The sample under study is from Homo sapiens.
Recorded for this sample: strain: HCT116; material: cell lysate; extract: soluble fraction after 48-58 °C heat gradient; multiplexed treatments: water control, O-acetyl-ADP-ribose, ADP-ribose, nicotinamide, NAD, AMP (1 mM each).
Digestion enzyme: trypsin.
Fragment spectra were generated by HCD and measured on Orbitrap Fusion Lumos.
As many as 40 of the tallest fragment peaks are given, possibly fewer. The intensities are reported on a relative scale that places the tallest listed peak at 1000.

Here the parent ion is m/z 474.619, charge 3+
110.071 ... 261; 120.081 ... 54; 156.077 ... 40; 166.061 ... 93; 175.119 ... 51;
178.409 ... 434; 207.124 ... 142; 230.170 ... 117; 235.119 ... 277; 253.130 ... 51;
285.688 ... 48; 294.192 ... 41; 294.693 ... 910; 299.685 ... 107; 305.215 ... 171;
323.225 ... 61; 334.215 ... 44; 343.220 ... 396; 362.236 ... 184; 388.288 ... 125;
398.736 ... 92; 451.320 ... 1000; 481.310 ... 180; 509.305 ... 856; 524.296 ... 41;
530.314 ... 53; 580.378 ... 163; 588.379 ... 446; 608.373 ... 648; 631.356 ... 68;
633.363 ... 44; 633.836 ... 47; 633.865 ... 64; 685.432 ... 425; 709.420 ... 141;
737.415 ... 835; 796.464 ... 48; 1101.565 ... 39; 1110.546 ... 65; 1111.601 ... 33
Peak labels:
- y1+ +K(tmtpro), 451.320
- y2+ +H, 588.379
- y2++, 294.693
- y3+ +P, 685.432
- y3++, 343.220
- b1+ +(tmtpro)-G, 362.236
- b2+ +F, 509.305
- b3+ +V, 608.373
- b4+ +E, 737.415
- y4-H2O+, 796.464
- y4-H2O++, 398.736
- a2+, 481.310
- a3+, 580.378
- a4+, 709.420
- int PH-CO, 207.124
- int PH, 235.119
- immonium H, 110.071
- immonium F, 120.081
- cleaved tag, 305.215
Sequence: (tmtpro)-GFVEPHK(tmtpro) (0.99)
PTMs: a TMTpro tag on the N-terminus and a TMTpro tag on K7
Chemical formula: C54[13C]14H106N12[15N]4O16
Theoretical neutral mass: 1420.8324 Da
Bonds covered: 6 of 6
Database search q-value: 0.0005
Taxon: Homo sapiens
Neutral mass: 1420.835 Da